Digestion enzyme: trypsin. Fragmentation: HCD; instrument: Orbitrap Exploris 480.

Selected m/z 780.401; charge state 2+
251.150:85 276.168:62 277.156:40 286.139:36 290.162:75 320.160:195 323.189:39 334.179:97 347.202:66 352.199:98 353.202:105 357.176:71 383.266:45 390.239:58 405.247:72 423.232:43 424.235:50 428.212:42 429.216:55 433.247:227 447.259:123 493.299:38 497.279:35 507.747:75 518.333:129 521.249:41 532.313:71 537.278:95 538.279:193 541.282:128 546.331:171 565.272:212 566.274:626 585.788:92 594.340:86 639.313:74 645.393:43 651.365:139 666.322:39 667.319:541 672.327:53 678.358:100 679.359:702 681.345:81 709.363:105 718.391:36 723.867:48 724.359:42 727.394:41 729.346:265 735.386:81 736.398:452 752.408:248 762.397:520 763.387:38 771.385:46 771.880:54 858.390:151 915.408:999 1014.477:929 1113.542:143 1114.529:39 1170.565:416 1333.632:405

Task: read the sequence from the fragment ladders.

The precursor has m/z 780.401 and charge 2+, which gives a neutral mass of 1558.787 Da.

Take water plus a proton (19.018) as the start and read the y series from the C-terminus:
y2 276.168: +257.150 = a gap, perhaps E + K, or R + T
y3 347.202: +71.034 = A
y5 541.282: +194.080 = a gap, perhaps G + H
y6 672.327: +131.045 = M
y7 729.346: +57.019 = G
y8 858.390: +129.044 = E
y9 915.408: +57.018 = G
y10 1014.477: +99.069 = V
y11 1113.542: +99.065 = V
y12 1170.565: +57.023 = G
y13 1333.632: +163.067 = Y
MH+ minus the last y ion: 226.16 = maybe L/I + L/I

Take a proton (1.007) as the start and read the b series from the N-terminus:
b? 390.239: +389.232 = an unassigned stretch
b? 447.259: +57.020 = G
b? 546.331: +99.072 = V
b? 645.393: +99.062 = V

Reading, N- to C-terminus: (226.16 Da)YGVVGEGM(194.080 Da)A(257.150 Da) (unresolved stretches are given as masses).

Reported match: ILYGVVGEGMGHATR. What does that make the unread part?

226.16 = IL (calculated 226.168)
194.080 = GH (calculated 194.080)
257.150 = TR (calculated 257.149)
Its calculated mass is 1558.793 Da, and the precursor gives 1558.787.

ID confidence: firm, 99%
Peaks accounted for:
- 276.168: y2+
- 347.202: y3+
- 541.282: y5+
- 672.327: y6+
- 729.346: y7+
- 858.390: y8+
- 915.408: y9+
- 1014.477: y10+
- 507.747: y10++
- 1113.542: y11+
- 1170.565: y12+
- 585.788: y12++
- 1333.632: y13+
- 667.319: y13++
- 723.867: y14++
- 390.239: b3+
- 447.259: b4+
- 546.331: b5+
- 645.393: b6+
- 518.333: a5+
- 771.385: prec-H2O++
- 771.880: prec-NH3++
- 277.156: internal LY
- 286.139: internal VGE
- 320.160: internal YGV
- 433.247: internal LYGV